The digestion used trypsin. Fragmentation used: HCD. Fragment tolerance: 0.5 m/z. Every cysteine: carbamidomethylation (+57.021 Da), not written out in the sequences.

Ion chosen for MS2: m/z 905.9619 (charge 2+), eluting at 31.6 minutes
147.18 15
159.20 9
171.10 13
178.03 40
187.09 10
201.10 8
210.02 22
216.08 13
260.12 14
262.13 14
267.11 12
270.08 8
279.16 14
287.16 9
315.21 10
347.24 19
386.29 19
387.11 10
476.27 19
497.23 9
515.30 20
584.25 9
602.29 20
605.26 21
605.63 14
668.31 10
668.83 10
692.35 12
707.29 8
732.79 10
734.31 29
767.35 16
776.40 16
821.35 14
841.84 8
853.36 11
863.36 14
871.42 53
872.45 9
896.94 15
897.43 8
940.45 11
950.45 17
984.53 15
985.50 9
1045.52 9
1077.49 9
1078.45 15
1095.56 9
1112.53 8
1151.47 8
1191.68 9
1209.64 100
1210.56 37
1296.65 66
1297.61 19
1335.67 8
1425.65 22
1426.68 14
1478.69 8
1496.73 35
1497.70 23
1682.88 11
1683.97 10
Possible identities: {"KSVAESPQLHEEESLK": "near certain"}
PTMs: none
Molecular formula: C77H127N21O29
Monoisotopic mass: 1809.9109 Da
Error: -0.9 ppm
Explained intensity: 70%
Bonds covered: 15 of 15
Fragment ions:
y(1)+ 147.18
b(2)+ 216.08
y(2)+ 260.12
a(3)+ 287.16
b(3)+ 315.21
y(3)+ 347.24
b(4)+ 386.29
y(4)+ 476.27
b(5)-H2O+ 497.23
b(5)+ 515.30
b(6)-H2O+ 584.25
b(6)+ 602.29
y(5)+ 605.26
b(12)++ 668.31
y(6)+ 734.31
b(14)++ 776.40
y(15)++ 841.84
y(7)-H2O+ 853.36
y(7)+ 871.42
y(7)+ isotope 872.45
precursor-H2O++ 896.94
b(9)+ 940.45
y(8)+ 984.53
y(8)+ isotope 985.50
b(10)+ 1077.49
y(9)-NH3+ 1095.56
y(9)+ 1112.53
y(10)+ 1209.64
y(10)+ isotope 1210.56
y(11)+ 1296.65
y(11)+ isotope 1297.61
b(12)+ 1335.67
y(12)+ 1425.65
y(12)+ isotope 1426.68
y(13)-H2O+ 1478.69
y(13)+ 1496.73
y(13)+ isotope 1497.70
y(15)+ 1682.88
y(15)+ isotope 1683.97